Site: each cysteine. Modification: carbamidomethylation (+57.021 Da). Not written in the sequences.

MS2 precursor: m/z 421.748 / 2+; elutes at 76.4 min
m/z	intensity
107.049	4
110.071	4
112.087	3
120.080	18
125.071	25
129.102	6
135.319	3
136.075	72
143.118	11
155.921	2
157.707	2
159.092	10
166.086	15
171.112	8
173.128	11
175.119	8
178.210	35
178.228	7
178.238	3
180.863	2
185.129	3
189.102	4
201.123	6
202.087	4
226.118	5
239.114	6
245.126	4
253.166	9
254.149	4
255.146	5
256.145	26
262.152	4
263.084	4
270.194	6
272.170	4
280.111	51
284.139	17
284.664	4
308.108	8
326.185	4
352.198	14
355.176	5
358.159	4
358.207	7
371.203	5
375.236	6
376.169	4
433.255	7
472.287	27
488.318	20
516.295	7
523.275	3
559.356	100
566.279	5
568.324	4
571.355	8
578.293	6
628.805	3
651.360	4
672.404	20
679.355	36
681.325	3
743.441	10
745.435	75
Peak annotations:
m/z 175.119: y1 +R
m/z 262.152: y2 +S
m/z 375.236: y3 +L
m/z 488.318: y4 +L
m/z 559.356: y5 +A
m/z 745.435: y6 +W
m/z 284.139: b2 +PW
m/z 355.176: b3 +A
m/z 245.126: y2-NH3
m/z 358.207: y3-NH3
m/z 256.145: a2
m/z 112.087: Imm-R-NH3
m/z 159.092: Imm-W
Matches:
#1 PWALLSR, confident, 99%
PTMs: none
Molecular formula: C40H63N11O9
Monoisotopic mass: 841.4810 Da
Bond coverage: 6 of 6
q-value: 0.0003
Measured neutral mass: 841.481 Da
Residues whose order the peaks leave open: none

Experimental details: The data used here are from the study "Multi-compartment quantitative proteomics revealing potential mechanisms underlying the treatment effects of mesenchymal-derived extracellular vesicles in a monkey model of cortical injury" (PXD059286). Sample organism: Macaca mulatta. The peptides result from digestion with trypsin. Which instrument and fragmentation? Orbitrap Fusion Lumos and HCD.